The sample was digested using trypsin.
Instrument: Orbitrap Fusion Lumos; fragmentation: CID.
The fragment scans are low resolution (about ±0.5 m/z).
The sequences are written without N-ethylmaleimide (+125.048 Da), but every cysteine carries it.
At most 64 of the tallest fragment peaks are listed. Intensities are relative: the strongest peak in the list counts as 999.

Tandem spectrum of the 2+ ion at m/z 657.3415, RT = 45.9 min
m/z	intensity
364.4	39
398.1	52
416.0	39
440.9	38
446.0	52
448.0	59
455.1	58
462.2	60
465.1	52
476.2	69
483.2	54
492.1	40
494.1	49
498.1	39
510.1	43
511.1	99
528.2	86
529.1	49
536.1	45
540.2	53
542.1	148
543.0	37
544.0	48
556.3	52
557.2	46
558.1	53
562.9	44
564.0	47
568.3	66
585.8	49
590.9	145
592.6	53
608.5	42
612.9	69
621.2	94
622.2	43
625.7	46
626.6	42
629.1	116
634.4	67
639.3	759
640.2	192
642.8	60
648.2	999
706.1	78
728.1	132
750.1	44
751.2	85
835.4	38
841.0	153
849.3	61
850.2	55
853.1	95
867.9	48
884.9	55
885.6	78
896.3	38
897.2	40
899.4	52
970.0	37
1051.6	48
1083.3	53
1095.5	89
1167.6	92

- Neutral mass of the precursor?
  The m/z less the proton mass (1.00728), all multiplied by 2, is 1312.668 Da.

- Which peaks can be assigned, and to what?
  - 455.1: b4-H2O
- 462.2: y4
- 542.1: y9²⁺
- 590.9: y5
- 648.2: prec-H2O²⁺
- 728.1: y6
- 841.0: y7
- 1083.3: y9

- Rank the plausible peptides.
  ETLELHELMAK, secure

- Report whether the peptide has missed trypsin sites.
  Count: 0.

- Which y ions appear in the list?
  y4, y5, y6, y7 and y9.